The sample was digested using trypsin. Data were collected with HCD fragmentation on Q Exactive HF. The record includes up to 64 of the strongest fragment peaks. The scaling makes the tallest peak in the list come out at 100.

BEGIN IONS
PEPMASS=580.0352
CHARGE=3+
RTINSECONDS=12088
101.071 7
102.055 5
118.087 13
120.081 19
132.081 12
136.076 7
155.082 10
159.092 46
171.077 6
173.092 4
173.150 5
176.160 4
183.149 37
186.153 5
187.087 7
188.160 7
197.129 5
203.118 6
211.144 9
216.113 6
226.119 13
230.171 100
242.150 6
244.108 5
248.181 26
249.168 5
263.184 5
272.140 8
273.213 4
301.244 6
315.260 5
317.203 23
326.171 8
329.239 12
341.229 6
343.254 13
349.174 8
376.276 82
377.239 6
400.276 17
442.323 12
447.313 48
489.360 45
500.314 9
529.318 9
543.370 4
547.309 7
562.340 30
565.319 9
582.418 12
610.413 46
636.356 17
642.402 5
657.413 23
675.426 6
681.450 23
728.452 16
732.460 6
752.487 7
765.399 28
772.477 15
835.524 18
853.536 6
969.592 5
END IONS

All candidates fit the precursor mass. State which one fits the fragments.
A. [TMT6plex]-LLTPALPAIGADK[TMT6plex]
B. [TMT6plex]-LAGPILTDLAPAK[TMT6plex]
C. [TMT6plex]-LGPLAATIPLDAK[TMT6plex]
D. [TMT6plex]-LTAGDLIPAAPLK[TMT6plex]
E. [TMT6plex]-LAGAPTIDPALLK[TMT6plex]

Which one? C, [TMT6plex]-LGPLAATIPLDAK[TMT6plex]. Matched b and y ions by option: 3 for A, 5 for B, 11 for C, 3 for D and 4 for E.

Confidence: 99%
Annotation: 376.276 is y1; 447.313 is y2; 562.340 is y3; 675.426 is y4; 772.477 is y5; 343.254 is b1; 400.276 is b2; 610.413 is b4; 681.450 is b5; 752.487 is b6; 853.536 is b7; 657.413 is y4-H2O; 835.524 is b7-H2O; 315.260 is a1; 582.418 is a4; 326.171 is internal PLD; 230.171 is tag ion